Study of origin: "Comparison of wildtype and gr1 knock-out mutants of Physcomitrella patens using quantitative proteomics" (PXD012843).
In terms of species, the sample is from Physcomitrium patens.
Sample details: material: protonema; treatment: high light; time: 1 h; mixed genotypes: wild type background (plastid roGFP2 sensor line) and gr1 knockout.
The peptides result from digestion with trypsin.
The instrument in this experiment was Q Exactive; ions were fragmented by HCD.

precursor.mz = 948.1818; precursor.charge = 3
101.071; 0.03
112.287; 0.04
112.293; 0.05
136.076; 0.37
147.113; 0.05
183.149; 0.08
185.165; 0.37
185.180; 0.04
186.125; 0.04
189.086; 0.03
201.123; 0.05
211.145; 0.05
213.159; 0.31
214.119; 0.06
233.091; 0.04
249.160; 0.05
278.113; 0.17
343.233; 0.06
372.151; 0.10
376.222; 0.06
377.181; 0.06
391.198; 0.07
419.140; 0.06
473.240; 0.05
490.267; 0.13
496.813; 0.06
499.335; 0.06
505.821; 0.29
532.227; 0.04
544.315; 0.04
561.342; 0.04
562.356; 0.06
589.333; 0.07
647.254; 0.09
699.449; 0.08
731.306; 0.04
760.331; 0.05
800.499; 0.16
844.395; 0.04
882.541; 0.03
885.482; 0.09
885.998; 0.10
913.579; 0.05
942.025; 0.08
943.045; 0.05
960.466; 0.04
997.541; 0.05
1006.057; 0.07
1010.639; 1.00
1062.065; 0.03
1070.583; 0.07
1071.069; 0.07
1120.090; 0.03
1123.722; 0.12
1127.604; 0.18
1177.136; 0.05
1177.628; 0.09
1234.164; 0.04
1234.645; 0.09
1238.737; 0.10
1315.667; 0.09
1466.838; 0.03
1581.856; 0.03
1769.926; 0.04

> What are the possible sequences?
VLYNVNEQISTDDIDIPLTTVRPVK [99%]

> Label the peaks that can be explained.
y9 = 1010.639 | imm Y = 136.076 | a2 = 185.165 | b2 = 213.159 | y9++ = 505.821 | y20++ = 1127.604 | int. YN = 278.113 | y7 = 800.499 | b4 = 490.267 | y10 = 1123.722 | int. NEQ = 372.151 | y11 = 1238.737 | y21++ iso1 = 1177.628 | y16++ = 885.482 | y23++ = 1315.667 | int. IP-CO = 183.149 | y17++ = 942.025 | y6 = 699.449 | y19++ = 1070.583 | int. LYN = 391.198 | b5 = 589.333 | y18++ = 1006.057 | int. YNV = 377.181 | b3 = 376.222 | y4 = 499.335 | int. STDD = 419.140 | y10++ = 562.356 | y9-H2O++ = 496.813 | int. NV = 214.119 | y3 = 343.233 | y18-NH3++ = 997.541 | y1 = 147.113 | y8 = 913.579 | b4-NH3 = 473.240 | int. IS = 201.123 | y21++ = 1177.136 | int. IP = 211.145 | y22++ = 1234.164 | a5 = 561.342 | b8 = 960.466 | int. NV-CO = 186.125 | y14 = 1581.856 | y13 = 1466.838 | imm Q = 101.071 | int. ST = 189.086 | y19-NH3++ = 1062.065